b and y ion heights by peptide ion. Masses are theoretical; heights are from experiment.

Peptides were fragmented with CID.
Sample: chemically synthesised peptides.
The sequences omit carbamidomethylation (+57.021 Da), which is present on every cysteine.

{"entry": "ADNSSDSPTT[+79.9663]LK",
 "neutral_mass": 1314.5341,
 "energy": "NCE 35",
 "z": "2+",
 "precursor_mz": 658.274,
 "ms2": [[260.197, 12, "y2"], [301.114, 11, "b3"], [388.146, 25, "b4"], [421.189, 2, "y7^2"], [441.211, 13, "y3"], [475.178, 10, "b5"], [508.221, 3, "y9^2"], [542.259, 8, "y4"], [565.242, 42, "y10^2"], [590.205, 50, "b6"], [622.756, 16, "y11^2"], [639.311, 67, "y5"], [677.237, 19, "b7"], [726.343, 93, "y6"], [774.290, 1, "b8"], [841.370, 68, "y7"], [875.338, 8, "b9"], [928.402, 100, "y8"], [1015.434, 30, "y9"], [1056.352, 2, "b10"], [1129.477, 9, "y10"], [1169.436, 44, "b11"]]}

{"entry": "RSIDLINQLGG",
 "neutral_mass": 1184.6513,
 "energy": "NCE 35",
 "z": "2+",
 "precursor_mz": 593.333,
 "ms2": [[246.145, 5, "y3"], [349.713, 2, "b6^2"], [357.224, 3, "b3"], [374.203, 3, "y4"], [406.735, 3, "b7^2"], [470.764, 32, "b8^2"], [472.251, 4, "b4"], [488.246, 24, "y5"], [527.306, 100, "b9^2"], [555.817, 48, "b10^2"], [585.336, 23, "b5"], [601.330, 1, "y6"], [698.420, 38, "b6"], [714.414, 2, "y7"], [812.462, 7, "b7"], [829.441, 2, "y8"], [940.521, 32, "b8"], [942.525, 2, "y9"], [1053.605, 2, "b9"]]}

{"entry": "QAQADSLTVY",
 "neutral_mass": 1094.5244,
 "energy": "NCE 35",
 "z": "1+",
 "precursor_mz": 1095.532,
 "ms2": [[328.162, 1, "b3"], [382.197, 7, "y3"], [399.199, 2, "b4"], [514.226, 11, "b5"], [582.313, 5, "y5"], [601.258, 3, "b6"], [697.340, 15, "y6"], [714.342, 24, "b7"], [768.377, 11, "y7"], [815.389, 24, "b8"], [896.436, 100, "y8"], [914.458, 72, "b9"]]}

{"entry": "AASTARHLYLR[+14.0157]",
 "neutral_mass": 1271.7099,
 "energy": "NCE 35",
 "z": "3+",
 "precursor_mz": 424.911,
 "ms2": [[143.081, 4, "b2"], [189.135, 1, "y1"], [230.114, 1, "b3"], [289.687, 2, "y4^2"], [302.219, 2, "y2"], [348.183, 12, "b7^2"], [358.216, 1, "y5^2"], [404.725, 7, "b8^2"], [436.267, 1, "y6^2"], [465.282, 8, "y3"], [471.785, 7, "y7^2"], [486.257, 1, "b9^2"], [522.309, 15, "y8^2"], [542.799, 11, "b10^2"], [565.825, 100, "y9^2"], [578.366, 3, "y4"], [601.344, 10, "y10^2"], [695.358, 2, "b7"]]}

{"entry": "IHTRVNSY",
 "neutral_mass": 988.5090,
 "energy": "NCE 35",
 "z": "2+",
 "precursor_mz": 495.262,
 "ms2": [[182.081, 6, "y1"], [251.150, 54, "b2"], [269.113, 8, "y2"], [352.198, 7, "b3"], [361.209, 13, "b6^2"], [383.156, 2, "y3"], [404.725, 45, "b7^2"], [438.720, 80, "y7^2"], [508.299, 4, "b4"], [607.367, 5, "b5"], [638.326, 8, "y5"], [721.410, 20, "b6"], [739.373, 100, "y6"], [808.442, 6, "b7"], [876.432, 2, "y7"]]}

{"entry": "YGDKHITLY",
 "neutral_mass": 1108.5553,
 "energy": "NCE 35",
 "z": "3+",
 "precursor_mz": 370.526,
 "ms2": [[182.081, 36, "y1"], [295.165, 1, "y2"], [301.140, 3, "b5^2"], [357.682, 2, "b6^2"], [408.206, 8, "b7^2"], [445.243, 1, "y7^2"], [464.748, 100, "b8^2"], [473.753, 10, "y8^2"], [815.405, 1, "b7"]]}

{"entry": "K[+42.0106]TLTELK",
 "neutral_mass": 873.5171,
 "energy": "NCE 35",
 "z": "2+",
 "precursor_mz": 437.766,
 "ms2": [[147.113, 9, "y1"], [243.650, 16, "b4^2"], [245.647, 1, "y4^2"], [260.197, 79, "y2"], [272.160, 34, "b2"], [385.245, 16, "b3"], [389.239, 9, "y3"], [486.292, 6, "b4"], [490.287, 35, "y4"], [603.371, 100, "y5"], [615.335, 30, "b5"], [704.419, 24, "y6"], [728.419, 7, "b6"]]}

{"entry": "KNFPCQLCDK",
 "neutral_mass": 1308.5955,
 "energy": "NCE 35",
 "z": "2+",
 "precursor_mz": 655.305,
 "ms2": [[243.145, 4, "b2"], [262.140, 6, "y2"], [390.214, 13, "b3"], [422.170, 13, "y3"], [460.702, 14, "y7^2"], [534.236, 6, "y8^2"], [535.254, 11, "y4"], [582.252, 2, "b9^2"], [591.258, 11, "y9^2"], [647.297, 74, "b5"], [663.313, 3, "y5"], [775.356, 5, "b6"], [823.344, 6, "y6"], [888.440, 10, "b7"], [920.396, 100, "y7"], [1048.470, 7, "b8"], [1067.465, 39, "y8"], [1163.497, 18, "b9"], [1181.508, 62, "y9"]]}

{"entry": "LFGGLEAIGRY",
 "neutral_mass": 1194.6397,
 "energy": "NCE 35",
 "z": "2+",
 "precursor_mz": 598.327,
 "ms2": [[182.081, 1, "y1"], [261.160, 15, "b2"], [318.181, 4, "b3"], [338.182, 5, "y2"], [375.203, 6, "b4"], [395.204, 56, "y3"], [468.251, 3, "y9^2"], [488.287, 20, "b5"], [508.288, 100, "y4"], [541.785, 20, "y10^2"], [579.325, 33, "y5"], [617.329, 10, "b6"], [688.366, 18, "b7"], [708.367, 53, "y6"], [801.451, 31, "b8"], [821.452, 9, "y7"], [858.472, 3, "b9"], [878.473, 10, "y8"], [935.495, 87, "y9"], [1014.573, 6, "b10"], [1082.563, 4, "y10"]]}

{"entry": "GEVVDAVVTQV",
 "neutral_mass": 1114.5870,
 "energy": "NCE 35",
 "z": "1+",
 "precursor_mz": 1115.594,
 "ms2": [[385.208, 9, "b4"], [446.261, 1, "y4"], [500.235, 4, "b5"], [545.329, 4, "y5"], [571.272, 16, "b6"], [616.366, 2, "y6"], [670.341, 84, "b7"], [731.393, 2, "y7"], [769.409, 94, "b8"], [830.462, 2, "y8"], [870.457, 70, "b9"], [998.515, 100, "b10"]]}

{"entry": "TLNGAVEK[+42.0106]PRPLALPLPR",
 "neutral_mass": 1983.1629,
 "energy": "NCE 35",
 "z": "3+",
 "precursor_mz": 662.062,
 "ms2": [[215.139, 4, "b2"], [329.182, 1, "b3"], [386.203, 1, "b4"], [438.787, 5, "y8^2"], [457.241, 2, "b5"], [482.309, 2, "y4"], [516.837, 1, "y9^2"], [554.809, 4, "b10^2"], [556.309, 5, "b6"], [565.364, 21, "y10^2"], [595.393, 3, "y5"], [603.336, 3, "b11^2"], [650.417, 22, "y11^2"], [685.352, 2, "b7"], [714.938, 31, "y12^2"], [751.938, 2, "b14^2"], [764.472, 44, "y13^2"], [779.514, 1, "y7"], [800.464, 10, "b15^2"], [828.501, 31, "y15^2"], [855.457, 6, "b8"], [876.567, 12, "y8"], [885.523, 100, "y16^2"], [905.533, 3, "b17^2"]]}

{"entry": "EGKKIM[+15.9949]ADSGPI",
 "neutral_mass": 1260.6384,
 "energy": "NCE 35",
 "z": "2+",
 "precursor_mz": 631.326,
 "ms2": [[229.155, 100, "y2"], [286.176, 20, "y3"], [373.208, 60, "y4"], [443.261, 13, "b4"], [488.235, 13, "y5"], [538.294, 40, "y10^2"], [556.345, 33, "b5"], [559.272, 20, "y6"], [565.779, 40, "b11^2"], [566.805, 60, "y11^2"], [703.381, 20, "b6"], [706.308, 20, "y7"], [774.418, 20, "b7"], [819.392, 13, "y8"], [889.445, 100, "b8"], [947.487, 20, "y9"], [976.477, 13, "b9"], [1033.498, 40, "b10"]]}

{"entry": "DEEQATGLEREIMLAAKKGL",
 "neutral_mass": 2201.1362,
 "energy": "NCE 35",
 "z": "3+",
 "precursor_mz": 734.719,
 "ms2": [[245.077, 15, "b2"], [258.679, 2, "y5^2"], [294.197, 2, "y6^2"], [317.218, 16, "y3"], [350.739, 4, "y7^2"], [374.119, 11, "b3"], [416.260, 7, "y8^2"], [445.313, 9, "y4"], [472.802, 10, "y9^2"], [502.178, 12, "b4"], [516.350, 17, "y5"], [537.323, 5, "y10^2"], [565.260, 10, "b10^2"], [573.215, 15, "b5"], [587.388, 42, "y6"], [615.374, 28, "y11^2"], [629.781, 47, "b11^2"], [674.263, 16, "b6"], [679.895, 17, "y12^2"], [686.323, 51, "b12^2"], [700.472, 53, "y7"], [751.843, 12, "b13^2"], [764.948, 67, "y14^2"], [808.385, 9, "b14^2"], [815.471, 64, "y15^2"], [831.512, 59, "y8"], [843.904, 16, "b15^2"], [844.368, 12, "b8"], [850.990, 100, "y16^2"], [879.422, 21, "b16^2"], [915.019, 74, "y17^2"], [943.470, 7, "b17^2"], [944.596, 15, "y9"], [973.411, 10, "b9"], [979.541, 72, "y18^2"], [1007.517, 22, "b18^2"], [1036.028, 28, "b19^2"], [1044.062, 5, "y19^2"], [1073.639, 4, "y10"], [1129.512, 4, "b10"], [1258.555, 11, "b11"], [1371.639, 7, "b12"]]}